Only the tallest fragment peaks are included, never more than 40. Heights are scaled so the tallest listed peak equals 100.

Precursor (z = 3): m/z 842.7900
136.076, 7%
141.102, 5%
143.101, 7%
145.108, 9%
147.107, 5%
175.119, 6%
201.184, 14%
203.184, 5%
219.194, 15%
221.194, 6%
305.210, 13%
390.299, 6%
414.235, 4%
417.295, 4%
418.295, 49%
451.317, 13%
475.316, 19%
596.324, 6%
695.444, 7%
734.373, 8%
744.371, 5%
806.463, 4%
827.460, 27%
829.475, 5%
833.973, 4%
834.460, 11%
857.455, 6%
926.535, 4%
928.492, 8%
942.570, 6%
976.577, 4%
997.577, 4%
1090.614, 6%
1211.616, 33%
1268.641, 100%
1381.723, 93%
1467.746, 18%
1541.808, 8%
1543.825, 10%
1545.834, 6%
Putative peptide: [+304.2054]-YQPIGLNYEFAVPLDDVLR
ID confidence: strong
Alternative assignments: none close
Modified residues: an iTRAQ 8-plex tag on the N-terminus
Formula: C111[13C]7H180N27[15N]O33
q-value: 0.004
Measured neutral mass: 2525.348 Da
Order not fixed by the main ion series: Y1-Q2, P3-I4, G5-L6, Y8-F10, P13-L18
Ions assigned: 136.08 (imm Y); 175.12 (y1); 305.21 (cleaved tag); 414.24 (y7^2); 596.32 (b2); 806.46 (b4); 827.46 (y7); 926.54 (y8); 976.58 (b6); 997.58 (y9); 1090.61 (b7)

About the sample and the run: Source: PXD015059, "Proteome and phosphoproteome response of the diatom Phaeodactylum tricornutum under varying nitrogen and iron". The biological material was derived from Phaeodactylum tricornutum. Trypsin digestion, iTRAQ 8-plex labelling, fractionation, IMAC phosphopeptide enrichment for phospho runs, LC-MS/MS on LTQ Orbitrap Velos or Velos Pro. Sample conditions: material: cells. For digestion, trypsin was used. Measurements were performed with LTQ Orbitrap Velos as the instrument.